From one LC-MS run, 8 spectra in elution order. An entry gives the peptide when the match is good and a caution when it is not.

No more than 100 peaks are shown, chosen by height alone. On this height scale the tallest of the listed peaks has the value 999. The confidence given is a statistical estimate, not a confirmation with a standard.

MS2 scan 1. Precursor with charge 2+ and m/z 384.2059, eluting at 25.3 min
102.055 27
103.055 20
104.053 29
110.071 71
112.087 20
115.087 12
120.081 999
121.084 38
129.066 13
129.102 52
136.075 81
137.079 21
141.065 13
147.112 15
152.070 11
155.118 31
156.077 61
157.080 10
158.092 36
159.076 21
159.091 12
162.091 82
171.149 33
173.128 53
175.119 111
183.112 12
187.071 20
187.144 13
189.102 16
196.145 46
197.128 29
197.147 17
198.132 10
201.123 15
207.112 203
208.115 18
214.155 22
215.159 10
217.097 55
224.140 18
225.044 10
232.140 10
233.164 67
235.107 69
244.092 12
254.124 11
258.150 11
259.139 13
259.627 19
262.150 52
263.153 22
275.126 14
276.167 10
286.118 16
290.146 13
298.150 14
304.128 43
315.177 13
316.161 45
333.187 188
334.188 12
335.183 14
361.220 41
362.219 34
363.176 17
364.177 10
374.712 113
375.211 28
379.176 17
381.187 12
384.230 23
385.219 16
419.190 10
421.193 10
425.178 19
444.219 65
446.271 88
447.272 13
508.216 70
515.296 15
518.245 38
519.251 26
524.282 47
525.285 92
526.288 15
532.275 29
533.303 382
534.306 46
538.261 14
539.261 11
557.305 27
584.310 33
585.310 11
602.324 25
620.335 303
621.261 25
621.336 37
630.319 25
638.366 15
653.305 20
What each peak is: 175.12 (y1 +R) | 276.17 (y2 +T) | 333.19 (y3 +G) | 446.27 (y4 +I) | 533.30 (y5 +S) | 620.34 (y6 +S) | 235.11 (b2 +FS) | 158.09 (y1-NH3) | 259.14 (y2-NH3) | 315.18 (y3-H2O) | 316.16 (y3-NH3) | 515.30 (y5-H2O) | 258.15 (y5-H2O++) | 602.32 (y6-H2O) | 217.10 (b2-H2O) | 304.13 (b3-H2O) | 207.11 (a2) | 141.07 (int. GT-H2O) | 159.08 (int. GT) | 173.13 (int. SI-CO) | 183.11 (int. SI-H2O) | 201.12 (int. SI) | 112.09 (R-NH3 immonium) | 120.08 (F immonium) | 121.08 (F immonium isotope) | 208.12 (a2 isotope) | 334.19 (y3 isotope) | 447.27 (y4 isotope) | 534.31 (y5 isotope) | 621.34 (y6 isotope)
Shortlist: {"FSSIGTR": 0.95}
PTMs: none | Calculated mass: 766.3974 Da | Bonds covered: 6 of 6 | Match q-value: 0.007

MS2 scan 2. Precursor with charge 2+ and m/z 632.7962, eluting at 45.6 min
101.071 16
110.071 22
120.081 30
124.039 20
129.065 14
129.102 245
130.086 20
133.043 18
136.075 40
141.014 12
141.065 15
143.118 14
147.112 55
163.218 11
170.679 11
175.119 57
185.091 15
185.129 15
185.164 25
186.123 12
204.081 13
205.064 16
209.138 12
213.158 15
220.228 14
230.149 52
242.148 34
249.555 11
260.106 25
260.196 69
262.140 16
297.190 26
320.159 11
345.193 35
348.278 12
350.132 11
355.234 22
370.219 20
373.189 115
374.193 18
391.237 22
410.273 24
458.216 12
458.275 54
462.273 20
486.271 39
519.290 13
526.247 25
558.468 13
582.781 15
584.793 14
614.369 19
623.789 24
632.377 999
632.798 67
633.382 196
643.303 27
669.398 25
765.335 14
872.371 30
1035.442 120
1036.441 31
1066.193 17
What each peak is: 147.11 (y1 +K) | 262.14 (y2 +D) | 643.30 (y5 +SFF) | 872.37 (y7 +ND) | 1035.44 (y8 +Y) | 230.15 (b2 +TK) | 129.10 (y1-H2O) | 130.09 (y1-NH3) | 623.79 (p-H2O++) | 632.80 (p++) | 350.13 (int. DSF) | 120.08 (F immonium) | 136.08 (Y immonium) | 1036.44 (y8 isotope)
Shortlist: {"TKYNDSFFDK": 0.85}
PTMs: none | Calculated mass: 1263.5772 Da | Bonds covered: 5 of 9 | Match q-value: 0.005

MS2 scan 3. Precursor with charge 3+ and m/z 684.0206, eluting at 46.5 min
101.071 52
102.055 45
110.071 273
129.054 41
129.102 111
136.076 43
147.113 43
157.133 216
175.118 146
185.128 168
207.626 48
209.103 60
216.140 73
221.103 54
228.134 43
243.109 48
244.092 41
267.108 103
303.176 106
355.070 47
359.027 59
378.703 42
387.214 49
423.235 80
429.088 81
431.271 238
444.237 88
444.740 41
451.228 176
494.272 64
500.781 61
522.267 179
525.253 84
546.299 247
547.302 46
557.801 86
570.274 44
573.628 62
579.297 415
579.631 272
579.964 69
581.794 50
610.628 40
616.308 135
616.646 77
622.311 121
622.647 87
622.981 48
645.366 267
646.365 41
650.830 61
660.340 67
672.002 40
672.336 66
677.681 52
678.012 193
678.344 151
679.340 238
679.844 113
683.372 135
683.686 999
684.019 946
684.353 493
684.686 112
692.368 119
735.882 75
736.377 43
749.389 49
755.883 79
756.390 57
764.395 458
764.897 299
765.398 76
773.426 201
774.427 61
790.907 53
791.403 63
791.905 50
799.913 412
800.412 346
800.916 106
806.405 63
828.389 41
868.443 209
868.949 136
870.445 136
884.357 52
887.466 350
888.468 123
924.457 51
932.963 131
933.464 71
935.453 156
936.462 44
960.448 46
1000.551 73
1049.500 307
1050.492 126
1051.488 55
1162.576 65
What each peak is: none made
Shortlist: not identified

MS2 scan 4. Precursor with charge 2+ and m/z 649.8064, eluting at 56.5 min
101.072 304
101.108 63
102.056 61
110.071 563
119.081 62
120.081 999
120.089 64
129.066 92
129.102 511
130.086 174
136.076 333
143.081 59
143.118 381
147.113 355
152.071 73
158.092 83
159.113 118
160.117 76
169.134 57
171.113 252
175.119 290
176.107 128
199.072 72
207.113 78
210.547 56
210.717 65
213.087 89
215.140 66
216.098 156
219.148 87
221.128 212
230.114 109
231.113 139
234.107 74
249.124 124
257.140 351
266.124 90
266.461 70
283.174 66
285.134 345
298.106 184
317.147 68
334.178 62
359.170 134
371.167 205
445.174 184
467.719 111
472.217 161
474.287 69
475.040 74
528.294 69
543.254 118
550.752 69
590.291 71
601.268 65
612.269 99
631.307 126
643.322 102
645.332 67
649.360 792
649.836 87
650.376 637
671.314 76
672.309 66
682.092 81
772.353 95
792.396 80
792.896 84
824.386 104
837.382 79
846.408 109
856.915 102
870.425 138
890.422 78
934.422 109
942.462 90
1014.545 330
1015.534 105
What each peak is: none made
Shortlist: unassigned

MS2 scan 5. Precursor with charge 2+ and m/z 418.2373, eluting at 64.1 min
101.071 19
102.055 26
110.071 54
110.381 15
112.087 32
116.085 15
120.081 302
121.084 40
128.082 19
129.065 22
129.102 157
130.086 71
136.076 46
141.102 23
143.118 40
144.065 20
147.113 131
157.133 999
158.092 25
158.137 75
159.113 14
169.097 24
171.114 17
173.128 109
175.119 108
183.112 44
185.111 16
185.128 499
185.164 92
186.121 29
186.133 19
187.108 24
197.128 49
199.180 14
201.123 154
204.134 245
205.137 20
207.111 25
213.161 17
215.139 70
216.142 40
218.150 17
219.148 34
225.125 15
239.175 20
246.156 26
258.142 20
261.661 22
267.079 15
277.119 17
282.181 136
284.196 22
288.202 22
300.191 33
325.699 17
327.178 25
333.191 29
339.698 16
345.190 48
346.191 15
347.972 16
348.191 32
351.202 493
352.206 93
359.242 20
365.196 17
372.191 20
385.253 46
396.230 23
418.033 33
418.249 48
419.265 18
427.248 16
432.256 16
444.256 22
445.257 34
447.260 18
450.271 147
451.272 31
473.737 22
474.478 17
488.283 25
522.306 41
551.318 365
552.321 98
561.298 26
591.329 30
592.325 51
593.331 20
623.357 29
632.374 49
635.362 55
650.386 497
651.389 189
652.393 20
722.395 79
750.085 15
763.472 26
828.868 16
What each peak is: 175.12 (y1 +R) | 246.16 (y2 +A) | 359.24 (y3 +I) | 488.28 (y4 +E) | 201.12 (b2 +LS) | 348.19 (b3 +F) | 158.09 (y1-NH3) | 183.11 (b2-H2O) | 173.13 (a2) | 102.06 (E immonium) | 112.09 (R-NH3 immonium) | 120.08 (F immonium) | 121.08 (F immonium isotope)
Shortlist: {"LSFEIAR": 0.80}
Probable second peptide in the scan: ALVTVFGK/2 at m/z 417.76, with 147.11 (y1) | 185.13 (b2) | 204.13 (y2) | 284.20 (b3) | 351.20 (y3) | 450.27 (y4) | 551.32 (y5) | 650.39 (y6) | 763.47 (y7)

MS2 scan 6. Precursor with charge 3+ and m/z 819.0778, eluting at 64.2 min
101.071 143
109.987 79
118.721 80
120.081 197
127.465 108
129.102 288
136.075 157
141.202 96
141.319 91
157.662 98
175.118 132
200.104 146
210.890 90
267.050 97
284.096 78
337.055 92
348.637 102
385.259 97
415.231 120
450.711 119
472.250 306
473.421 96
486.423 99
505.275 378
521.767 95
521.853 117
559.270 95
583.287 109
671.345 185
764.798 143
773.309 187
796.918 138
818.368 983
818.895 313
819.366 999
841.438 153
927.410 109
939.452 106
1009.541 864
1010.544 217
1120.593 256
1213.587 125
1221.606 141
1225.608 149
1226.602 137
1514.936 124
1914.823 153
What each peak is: 415.23 (y4) | 472.25 (y5 +G) | 671.35 (y7 +AQ) | 841.44 (y9 +GL) | 1009.54 (y11 +PA) | 505.28 (y11++) | 1225.61 (y13 +SE) | 559.27 (b12++) | 129.10 (y1-H2O) | 583.29 (y6-NH3) | 1120.59 (y12-H2O) | 450.71 (b10-H2O++) | 1213.59 (b13-NH3) | 101.07 (a2) | 200.10 (int. AQ) | 120.08 (F immonium) | 1010.54 (y11 isotope) | 1226.60 (y13 isotope)
Shortlist: {"AGFKDGPASSAQLSEPAGLAQGPNGK": 0.90}
PTMs: none | Calculated mass: 2454.2139 Da | Bonds covered: 7 of 25 | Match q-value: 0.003

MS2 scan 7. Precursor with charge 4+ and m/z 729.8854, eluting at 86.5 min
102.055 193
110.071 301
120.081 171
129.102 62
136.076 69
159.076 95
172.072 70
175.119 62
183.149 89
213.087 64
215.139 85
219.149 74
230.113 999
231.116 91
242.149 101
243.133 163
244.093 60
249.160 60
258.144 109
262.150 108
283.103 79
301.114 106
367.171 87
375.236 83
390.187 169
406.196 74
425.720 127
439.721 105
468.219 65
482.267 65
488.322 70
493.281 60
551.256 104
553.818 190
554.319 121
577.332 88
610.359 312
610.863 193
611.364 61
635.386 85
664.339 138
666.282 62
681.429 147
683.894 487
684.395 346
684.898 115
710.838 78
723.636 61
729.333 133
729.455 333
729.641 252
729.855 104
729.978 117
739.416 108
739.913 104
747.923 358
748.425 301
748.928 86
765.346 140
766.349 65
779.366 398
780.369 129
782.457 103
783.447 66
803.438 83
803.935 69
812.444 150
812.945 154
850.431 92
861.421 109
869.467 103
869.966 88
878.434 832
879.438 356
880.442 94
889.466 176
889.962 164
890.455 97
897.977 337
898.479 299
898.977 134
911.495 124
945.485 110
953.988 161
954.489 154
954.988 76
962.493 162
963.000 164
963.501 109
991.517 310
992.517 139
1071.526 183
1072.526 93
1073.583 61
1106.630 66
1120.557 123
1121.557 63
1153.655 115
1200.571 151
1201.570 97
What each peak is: none made
Shortlist: no peptide assigned

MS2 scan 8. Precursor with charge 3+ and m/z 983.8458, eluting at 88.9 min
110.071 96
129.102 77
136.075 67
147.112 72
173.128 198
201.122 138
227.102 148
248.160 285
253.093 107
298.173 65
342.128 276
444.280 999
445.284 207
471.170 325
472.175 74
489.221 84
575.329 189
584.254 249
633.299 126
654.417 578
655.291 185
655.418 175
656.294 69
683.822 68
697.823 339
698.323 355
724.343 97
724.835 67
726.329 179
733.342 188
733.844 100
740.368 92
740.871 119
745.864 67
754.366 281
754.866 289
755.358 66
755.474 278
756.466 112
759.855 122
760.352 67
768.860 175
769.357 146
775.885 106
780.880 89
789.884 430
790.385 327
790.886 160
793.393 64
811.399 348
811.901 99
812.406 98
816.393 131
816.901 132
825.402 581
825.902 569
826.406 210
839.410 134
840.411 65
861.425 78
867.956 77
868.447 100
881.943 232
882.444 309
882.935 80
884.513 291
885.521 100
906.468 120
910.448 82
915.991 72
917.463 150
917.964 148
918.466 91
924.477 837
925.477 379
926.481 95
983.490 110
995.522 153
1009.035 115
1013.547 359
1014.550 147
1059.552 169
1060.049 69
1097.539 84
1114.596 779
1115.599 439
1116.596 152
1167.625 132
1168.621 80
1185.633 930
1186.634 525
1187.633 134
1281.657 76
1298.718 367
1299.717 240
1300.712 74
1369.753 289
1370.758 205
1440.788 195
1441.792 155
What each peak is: none made
Shortlist: unidentified

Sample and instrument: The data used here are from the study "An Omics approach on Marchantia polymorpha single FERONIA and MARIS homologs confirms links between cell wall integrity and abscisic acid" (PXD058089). Sample species: Marchantia polymorpha. Sample conditions: run type: fraction series; material: thallus with rhizoids; pooled conditions: Tak-1, Tak-2, Mpfer-1, Mpmri-1; extract: strong cation exchange fractionation; fraction: SCX fraction 8. The protein sample was treated with trypsin for digestion. Spectra from Q Exactive Plus, fragmentation method HCD.